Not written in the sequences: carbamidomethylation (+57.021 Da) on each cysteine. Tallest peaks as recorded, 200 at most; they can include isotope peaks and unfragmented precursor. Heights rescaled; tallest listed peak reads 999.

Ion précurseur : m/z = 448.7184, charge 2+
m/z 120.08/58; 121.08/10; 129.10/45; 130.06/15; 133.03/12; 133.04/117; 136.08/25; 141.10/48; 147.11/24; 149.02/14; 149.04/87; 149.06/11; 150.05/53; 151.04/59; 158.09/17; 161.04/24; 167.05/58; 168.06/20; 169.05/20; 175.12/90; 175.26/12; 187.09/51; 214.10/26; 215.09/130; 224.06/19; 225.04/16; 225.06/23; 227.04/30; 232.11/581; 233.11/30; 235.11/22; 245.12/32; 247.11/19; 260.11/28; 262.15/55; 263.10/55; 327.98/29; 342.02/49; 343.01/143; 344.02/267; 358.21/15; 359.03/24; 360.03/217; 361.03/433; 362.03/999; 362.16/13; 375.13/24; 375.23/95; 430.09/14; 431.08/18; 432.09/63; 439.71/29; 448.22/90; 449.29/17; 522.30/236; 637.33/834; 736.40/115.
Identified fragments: 637.33 y5, 232.11 a2, 522.30 y4, 133.04 a1, 736.40 y6, 375.23 y3, 175.12 y1, 120.08 Imm-F, 263.10 internal-DF, 262.15 y2, 245.12 y2-NH3, 233.11 a2 isotope, 439.71 parent-H2O++, 260.11 b2, 375.13 b3, 235.11 internal-DF-CO, 158.09 y1-NH3, 358.21 y3-NH3, 121.08 Imm-F isotope
Best hit: CVDFLSR
ID confidence: 0.99
Precursor mass error: +0.1 ppm; Explained intensity: 43%; Backbone bonds with an ion: 6 of 6; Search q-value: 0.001; Residues whose order the peaks leave open: none

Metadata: The study's record names Spodoptera frugiperda and Trichoplusia ni. The sample: strain: High Five; material: cells; extract: tryptic peptides, high pH reversed-phase prefractionated; method: MaxQuant Andromeda peak list, HCD FTMS. Proteins were digested with trypsin. Where isotope peaks gave a fragment's charge, it was converted to its singly charged m/z.